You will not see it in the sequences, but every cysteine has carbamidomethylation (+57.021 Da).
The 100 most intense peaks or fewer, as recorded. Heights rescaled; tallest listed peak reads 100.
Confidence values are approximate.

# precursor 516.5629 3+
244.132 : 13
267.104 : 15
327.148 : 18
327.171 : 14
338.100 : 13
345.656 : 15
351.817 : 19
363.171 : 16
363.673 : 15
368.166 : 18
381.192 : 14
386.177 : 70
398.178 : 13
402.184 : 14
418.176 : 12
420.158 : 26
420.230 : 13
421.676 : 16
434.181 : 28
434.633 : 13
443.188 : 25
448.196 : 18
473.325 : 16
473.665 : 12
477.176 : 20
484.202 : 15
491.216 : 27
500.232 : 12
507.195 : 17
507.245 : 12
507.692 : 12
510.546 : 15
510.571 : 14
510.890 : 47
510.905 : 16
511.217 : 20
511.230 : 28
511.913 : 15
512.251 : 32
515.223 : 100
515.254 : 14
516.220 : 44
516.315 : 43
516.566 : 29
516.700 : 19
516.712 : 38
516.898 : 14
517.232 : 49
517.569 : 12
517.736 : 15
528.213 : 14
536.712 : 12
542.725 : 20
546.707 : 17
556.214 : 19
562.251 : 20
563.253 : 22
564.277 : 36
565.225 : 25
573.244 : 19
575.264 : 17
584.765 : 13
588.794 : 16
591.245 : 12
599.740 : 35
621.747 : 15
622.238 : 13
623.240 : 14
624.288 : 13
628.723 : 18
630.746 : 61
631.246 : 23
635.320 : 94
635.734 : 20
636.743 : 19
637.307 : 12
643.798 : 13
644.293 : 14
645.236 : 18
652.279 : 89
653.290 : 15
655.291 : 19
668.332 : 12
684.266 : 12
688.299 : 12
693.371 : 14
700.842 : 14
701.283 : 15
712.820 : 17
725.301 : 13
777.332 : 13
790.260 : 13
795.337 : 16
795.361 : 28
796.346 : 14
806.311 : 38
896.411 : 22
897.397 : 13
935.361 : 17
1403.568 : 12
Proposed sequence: RNDEHTCASGCLK (0.50); RNDEHTCASGCIK (0.50)
Ions assigned (best match):
m/z 420.230: y_3
m/z 564.277: y_5
m/z 635.320: y_6
m/z 795.337: y_7
m/z 398.178: y_7++
m/z 896.411: y_8
m/z 386.177: b_3
m/z 652.279: b_5
m/z 701.283: b_12++
m/z 777.332: y_7-H2O
m/z 573.244: y_10-NH3++
m/z 630.746: y_11-NH3++
m/z 368.166: b_3-H2O
m/z 556.214: b_10-NH3++
m/z 635.734: b_11-H2O++
m/z 624.288: a_5
m/z 510.890: precursor-NH3+++
m/z 418.176: internal SGCL
m/z 511.230: precursor-NH3+++ 13C
m/z 631.246: y_11-NH3++ 13C
m/z 796.346: y_7 13C

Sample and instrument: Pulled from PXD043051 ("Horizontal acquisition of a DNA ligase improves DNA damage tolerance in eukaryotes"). Species sampled: Adineta vaga. Experimental condition: material: whole animal soluble protein extract. The digest was prepared with trypsin. Source instrument: timsTOF Pro.